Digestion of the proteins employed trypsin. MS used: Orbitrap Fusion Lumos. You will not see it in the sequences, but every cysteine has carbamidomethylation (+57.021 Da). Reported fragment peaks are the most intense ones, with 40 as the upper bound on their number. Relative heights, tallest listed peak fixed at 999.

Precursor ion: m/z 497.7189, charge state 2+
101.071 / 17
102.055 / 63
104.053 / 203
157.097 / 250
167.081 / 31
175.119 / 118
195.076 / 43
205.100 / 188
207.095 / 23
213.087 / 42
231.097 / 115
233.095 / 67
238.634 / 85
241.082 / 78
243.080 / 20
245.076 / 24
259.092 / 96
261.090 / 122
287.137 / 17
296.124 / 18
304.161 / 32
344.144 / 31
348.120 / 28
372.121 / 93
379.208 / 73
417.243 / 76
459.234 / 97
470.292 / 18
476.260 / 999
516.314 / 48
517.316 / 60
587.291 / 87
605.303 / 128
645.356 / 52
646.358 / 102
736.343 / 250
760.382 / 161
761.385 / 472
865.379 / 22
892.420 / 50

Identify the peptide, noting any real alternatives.
EEMEPGFR, 99%

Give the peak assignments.
y1 = 175.119, y3 = 379.208, y4 = 476.260, y4^2+ = 238.634, y5 = 605.303, y6 = 736.343, y7 = 865.379, b2 = 259.092, y4-17 = 459.234, y5-18 = 587.291, b2-18 = 241.082, b3-18 = 372.121, a1 = 102.055, a2 = 231.097, int. EM-28 = 233.095, int. EM-18 = 243.080, int. EM = 261.090, immonium M = 104.053

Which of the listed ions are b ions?
b2.